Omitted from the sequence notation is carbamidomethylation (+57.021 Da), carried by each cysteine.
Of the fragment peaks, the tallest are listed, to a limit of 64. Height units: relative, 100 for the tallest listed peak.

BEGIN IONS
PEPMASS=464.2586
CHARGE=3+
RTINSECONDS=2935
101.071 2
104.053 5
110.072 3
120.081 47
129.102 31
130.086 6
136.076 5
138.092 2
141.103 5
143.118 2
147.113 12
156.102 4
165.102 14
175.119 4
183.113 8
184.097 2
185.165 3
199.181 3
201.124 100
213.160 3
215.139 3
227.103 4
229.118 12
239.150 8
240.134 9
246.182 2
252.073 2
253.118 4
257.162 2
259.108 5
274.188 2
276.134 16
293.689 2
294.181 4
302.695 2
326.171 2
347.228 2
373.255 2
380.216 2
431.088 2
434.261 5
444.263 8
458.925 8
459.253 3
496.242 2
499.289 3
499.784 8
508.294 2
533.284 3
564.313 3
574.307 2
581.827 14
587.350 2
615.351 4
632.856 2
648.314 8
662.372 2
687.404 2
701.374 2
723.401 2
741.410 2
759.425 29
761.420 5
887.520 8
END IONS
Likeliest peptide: DLFQKPEVSTVK
Probability: 99%
Elemental formula: C63H103N15O20
Monoisotopic mass: 1389.7504 Da
Explained intensity: 67%
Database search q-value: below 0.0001
From protein: Heat shock 70 kDa protein 12A (Hspa12a, Q8K0U4)
Species: Mus musculus
Stretches of unproven order: D1-L2, E7-V8
Peak annotations: Imm-Q at 101.071; Imm-F at 120.081; y1-H2O at 129.102; y1-NH3 at 130.086; y1 at 147.113; a2 at 201.124; internal PE at 227.103; b2 at 229.118; y2 at 246.182; internal QK at 257.162; internal FQ at 276.134; internal PEV at 326.171; y3 at 347.228; y7(2+) at 380.216; y4 at 434.261; y8(2+) at 444.263; y9-H2O(2+) at 499.289; y9-NH3(2+) at 499.784; y9(2+) at 508.294; y10(2+) at 581.827; y6 at 662.372; y7-H2O at 741.410; y7 at 759.425; y8 at 887.520

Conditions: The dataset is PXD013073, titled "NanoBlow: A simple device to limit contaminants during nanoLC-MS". The sample derives from Mus musculus. The sample: material: brain tryptic digest; dose: 100 ng peptide injected. Proteolytic enzyme: trypsin. The peptide ions were fragmented by HCD; the mass spectrometer was Q Exactive.